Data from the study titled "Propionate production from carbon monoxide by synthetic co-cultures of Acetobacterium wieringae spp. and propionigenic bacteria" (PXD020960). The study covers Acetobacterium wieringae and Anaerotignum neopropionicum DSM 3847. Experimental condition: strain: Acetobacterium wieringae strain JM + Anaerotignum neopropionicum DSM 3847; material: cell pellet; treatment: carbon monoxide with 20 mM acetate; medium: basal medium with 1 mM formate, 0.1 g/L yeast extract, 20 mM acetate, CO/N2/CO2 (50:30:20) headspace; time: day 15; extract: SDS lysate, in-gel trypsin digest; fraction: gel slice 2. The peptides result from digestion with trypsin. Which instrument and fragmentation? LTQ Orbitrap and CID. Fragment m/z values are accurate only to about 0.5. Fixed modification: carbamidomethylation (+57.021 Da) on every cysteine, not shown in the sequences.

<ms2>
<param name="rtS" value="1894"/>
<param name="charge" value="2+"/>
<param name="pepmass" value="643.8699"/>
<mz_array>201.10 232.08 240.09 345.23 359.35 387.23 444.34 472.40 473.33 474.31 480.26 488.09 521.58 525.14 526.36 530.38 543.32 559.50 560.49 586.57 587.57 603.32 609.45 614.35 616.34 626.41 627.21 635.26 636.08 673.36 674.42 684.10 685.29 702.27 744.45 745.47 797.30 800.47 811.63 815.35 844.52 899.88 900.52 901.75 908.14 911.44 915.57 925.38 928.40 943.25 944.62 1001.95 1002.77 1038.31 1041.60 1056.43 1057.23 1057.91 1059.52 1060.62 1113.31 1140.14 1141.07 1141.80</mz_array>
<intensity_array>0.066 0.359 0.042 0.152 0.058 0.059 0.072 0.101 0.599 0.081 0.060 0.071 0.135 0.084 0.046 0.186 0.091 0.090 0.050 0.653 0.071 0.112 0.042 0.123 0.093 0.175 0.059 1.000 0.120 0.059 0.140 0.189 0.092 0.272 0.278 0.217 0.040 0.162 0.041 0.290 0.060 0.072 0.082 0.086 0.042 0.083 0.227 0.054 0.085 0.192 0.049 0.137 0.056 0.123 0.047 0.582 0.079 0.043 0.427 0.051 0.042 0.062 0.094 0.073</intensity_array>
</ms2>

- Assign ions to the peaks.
  359.35: y3 | 387.23: b4 | 444.34: b5 | 472.40: y4 | 543.32: b6 | 559.50: y5 | 614.35: b7 | 635.26: p-H2O++ | 673.36: y6 | 744.45: y7 | 815.35: b9 | 900.52: y9 | 911.44: b10-NH3 | 928.40: b10 | 1041.60: b11

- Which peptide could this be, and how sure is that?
  GIDTGVANSILVK - 0.99

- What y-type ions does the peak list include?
  y3, y4, y5, y6, y7 and y9.